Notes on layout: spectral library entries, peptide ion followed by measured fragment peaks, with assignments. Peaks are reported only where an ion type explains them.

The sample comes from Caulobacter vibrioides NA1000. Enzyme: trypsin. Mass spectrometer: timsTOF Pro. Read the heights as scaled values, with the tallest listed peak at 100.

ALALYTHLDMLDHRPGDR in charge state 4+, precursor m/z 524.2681
360.189 6 y6-H2O++
444.227 12 y4
487.908 14 y12+++
606.281 38 y10++
737.385 67 y6
834.389 7 y7-H2O
1324.649 55 y11
1461.698 32 y12
1562.754 86 y13
1725.802 21 y14
1838.896 24 y15
1909.940 100 y16
Chance of being right: 99%

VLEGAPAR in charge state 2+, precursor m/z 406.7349
297.159 1 int(GAPA)
326.183 14 y3-NH3
342.207 1 b3
343.207 9 y3
397.221 6 y4-NH3
399.222 3 b4
414.247 1 y4
454.242 1 y5-NH3
471.267 45 y5
582.298 23 y6-H2O
600.312 100 y6
713.396 22 y7
Chance of being right: 99%